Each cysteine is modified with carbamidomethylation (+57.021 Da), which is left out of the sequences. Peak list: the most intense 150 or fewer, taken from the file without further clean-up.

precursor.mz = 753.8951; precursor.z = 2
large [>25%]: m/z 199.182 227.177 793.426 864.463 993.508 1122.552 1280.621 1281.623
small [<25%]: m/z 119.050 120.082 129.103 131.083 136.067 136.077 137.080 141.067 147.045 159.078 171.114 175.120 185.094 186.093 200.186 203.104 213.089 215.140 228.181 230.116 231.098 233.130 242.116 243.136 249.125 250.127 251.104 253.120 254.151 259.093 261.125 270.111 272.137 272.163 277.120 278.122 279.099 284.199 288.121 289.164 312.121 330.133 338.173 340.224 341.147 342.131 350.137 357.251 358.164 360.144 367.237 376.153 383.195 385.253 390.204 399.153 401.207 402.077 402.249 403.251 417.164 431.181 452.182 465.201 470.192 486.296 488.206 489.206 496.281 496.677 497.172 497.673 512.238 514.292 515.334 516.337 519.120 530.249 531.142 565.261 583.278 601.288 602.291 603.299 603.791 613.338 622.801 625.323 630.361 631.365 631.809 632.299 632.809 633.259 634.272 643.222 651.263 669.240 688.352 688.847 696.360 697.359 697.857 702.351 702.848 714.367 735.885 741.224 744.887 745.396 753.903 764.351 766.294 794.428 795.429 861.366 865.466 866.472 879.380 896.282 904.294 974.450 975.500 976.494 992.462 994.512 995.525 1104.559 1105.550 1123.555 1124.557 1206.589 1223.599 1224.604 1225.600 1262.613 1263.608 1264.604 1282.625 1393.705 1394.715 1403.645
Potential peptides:
- IIGTEEAYDIINR	99%
Molecular formula: C66H107N17O23 | Mass error: +2.0 ppm | Backbone bonds with an ion: 12 of 12 | Protein: Protein farnesyltransferase subunit beta (FNTB, P49356) | Taxon: Homo sapiens | Measured neutral mass: 1505.776 Da | Residues the ladder does not order: none
Annotation:
* 131.083 = internal GT-CO
* 136.077 = immonium Y
* 137.080 = immonium Y isotope
* 141.067 = internal GT-H2O
* 159.078 = internal GT
* 171.114 = internal IG
* 175.120 = y1
* 199.182 = a2
* 200.186 = a2 isotope
* 203.104 = internal TE-CO
* 213.089 = internal TE-H2O
* 227.177 = b2
* 228.181 = b2 isotope
* 231.098 = internal TE
* 251.104 = internal YD-CO
* 254.151 = internal IGT-H2O
* 259.093 = internal EE
* 270.111 = internal GTE-H2O
* 272.137 = y2-NH3
* 272.163 = internal IGT
* 279.099 = internal YD
* 284.199 = b3
* 288.121 = internal GTE
* 289.164 = y2
* 312.121 = internal EEA-H2O
* 330.133 = internal EEA
* 342.131 = internal TEE-H2O
* 350.137 = internal AYD
* 360.144 = internal TEE
* 367.237 = b4-H2O
* 401.207 = internal IGTE
* 402.249 = y3
* 403.251 = y3 isotope
* 417.164 = internal GTEE
* 431.181 = internal TEEA
* 486.296 = a5
* 496.281 = b5-H2O
* 514.292 = b5
* 515.334 = y4
* 516.337 = y4 isotope
* 603.299 = y10-H2O++
* 603.791 = y10-NH3++
* 613.338 = y5-NH3
* 625.323 = b6-H2O
* 630.361 = y5
* 631.365 = y5 isotope
* 631.809 = y11-H2O++
* 632.299 = y11-NH3++
* 688.352 = y12-H2O++
* 696.360 = b7-H2O
* 697.359 = y12++
* 697.857 = y12++ isotope
* 714.367 = b7
* 744.887 = parent-H2O++
* 745.396 = parent-H2O++ isotope
* 753.903 = parent++
* 793.426 = y6
* 794.428 = y6 isotope
* 795.429 = y6 2nd isotope
* 864.463 = y7
* 865.466 = y7 isotope
* 866.472 = y7 2nd isotope
* 974.450 = b9-H2O
* 975.500 = y8-H2O
* 992.462 = b9
* 993.508 = y8
* 994.512 = y8 isotope
* 995.525 = y8 2nd isotope
* 1105.550 = b10
* 1122.552 = y9
* 1123.555 = y9 isotope
* 1124.557 = y9 2nd isotope
* 1223.599 = y10
* 1224.604 = y10 isotope
* 1225.600 = y10 2nd isotope
* 1262.613 = y11-H2O
* 1263.608 = y11-H2O isotope
* 1264.604 = y11-H2O 2nd isotope
* 1280.621 = y11
* 1281.623 = y11 isotope
* 1282.625 = y11 2nd isotope
* 1393.705 = y12
* 1394.715 = y12 isotope

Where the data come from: Sample source (organism): Homo sapiens. Ion dissociation was performed by HCD.